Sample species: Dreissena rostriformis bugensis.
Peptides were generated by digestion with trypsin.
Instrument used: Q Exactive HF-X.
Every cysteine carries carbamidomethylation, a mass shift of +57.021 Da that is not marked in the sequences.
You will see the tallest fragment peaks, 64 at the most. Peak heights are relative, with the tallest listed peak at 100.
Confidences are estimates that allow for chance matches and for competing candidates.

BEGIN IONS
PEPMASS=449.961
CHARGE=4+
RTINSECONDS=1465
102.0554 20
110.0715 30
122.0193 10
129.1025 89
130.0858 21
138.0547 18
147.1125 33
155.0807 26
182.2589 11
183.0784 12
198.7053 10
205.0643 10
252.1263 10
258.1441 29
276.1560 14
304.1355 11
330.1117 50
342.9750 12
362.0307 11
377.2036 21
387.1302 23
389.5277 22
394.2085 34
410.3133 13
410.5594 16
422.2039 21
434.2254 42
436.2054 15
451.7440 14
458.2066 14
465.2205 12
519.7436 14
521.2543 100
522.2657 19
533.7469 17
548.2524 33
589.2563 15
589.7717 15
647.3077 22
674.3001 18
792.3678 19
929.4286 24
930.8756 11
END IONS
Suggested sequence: EAM(+15.99)GVVQHHDGVSGTEK, very strong
PTMs: oxidation on M3
Bond coverage: 10 of 16
Neutral mass: 1795.815 Da
Explained peaks:
102.0554 → a1
110.0715 → H immonium
129.1025 → y1-H2O
130.0858 → y1-NH3
147.1125 → y1
183.0784 → b2-H2O
205.0643 → int M(+15.99)G
252.1263 → y5-H2O++
258.1441 → y2-H2O
276.1560 → y2
330.1117 → b3-H2O
377.2036 → y3
387.1302 → b4-H2O
434.2254 → y4
465.2205 → y9++
521.2543 → y5
533.7469 → y10++
589.2563 → b11++
647.3077 → y12++
792.3678 → y8
929.4286 → y9